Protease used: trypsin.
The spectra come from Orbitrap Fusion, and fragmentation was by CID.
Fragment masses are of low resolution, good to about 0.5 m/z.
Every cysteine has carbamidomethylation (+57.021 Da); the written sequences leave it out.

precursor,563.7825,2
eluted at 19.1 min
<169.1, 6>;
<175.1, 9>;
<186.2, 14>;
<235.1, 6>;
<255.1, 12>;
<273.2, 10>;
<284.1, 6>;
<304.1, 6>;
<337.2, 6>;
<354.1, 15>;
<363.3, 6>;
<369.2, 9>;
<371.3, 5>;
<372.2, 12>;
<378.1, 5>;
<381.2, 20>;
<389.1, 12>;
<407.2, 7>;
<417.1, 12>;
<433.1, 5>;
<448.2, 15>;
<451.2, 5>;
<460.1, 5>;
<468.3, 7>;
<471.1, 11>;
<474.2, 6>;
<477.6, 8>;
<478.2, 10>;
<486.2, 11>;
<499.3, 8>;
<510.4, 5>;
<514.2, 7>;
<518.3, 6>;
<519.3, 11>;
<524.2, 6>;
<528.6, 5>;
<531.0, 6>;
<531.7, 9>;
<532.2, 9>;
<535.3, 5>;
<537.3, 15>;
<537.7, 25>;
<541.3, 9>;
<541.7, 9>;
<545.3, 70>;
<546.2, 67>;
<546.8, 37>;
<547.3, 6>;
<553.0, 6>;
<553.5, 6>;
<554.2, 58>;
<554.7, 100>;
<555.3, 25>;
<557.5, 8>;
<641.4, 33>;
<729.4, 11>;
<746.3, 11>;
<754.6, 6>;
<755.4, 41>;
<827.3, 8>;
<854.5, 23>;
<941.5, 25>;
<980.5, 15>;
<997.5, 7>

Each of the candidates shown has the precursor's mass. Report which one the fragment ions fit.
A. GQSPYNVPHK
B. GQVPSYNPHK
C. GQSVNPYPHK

(C)

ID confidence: very high
Annotated peaks:
b2-NH3	169.1
b2	186.2
b3-H2O	255.1
b3	273.2
y2	284.1
b4-H2O	354.1
y3-H2O	363.3
b4	372.2
y3	381.2
b5-H2O	468.3
b5	486.2
y9²⁺	535.3
precursor-H2O²⁺	554.7
y5	641.4
b7	746.3
y6	755.4
y7	854.5
y8	941.5
b9	980.5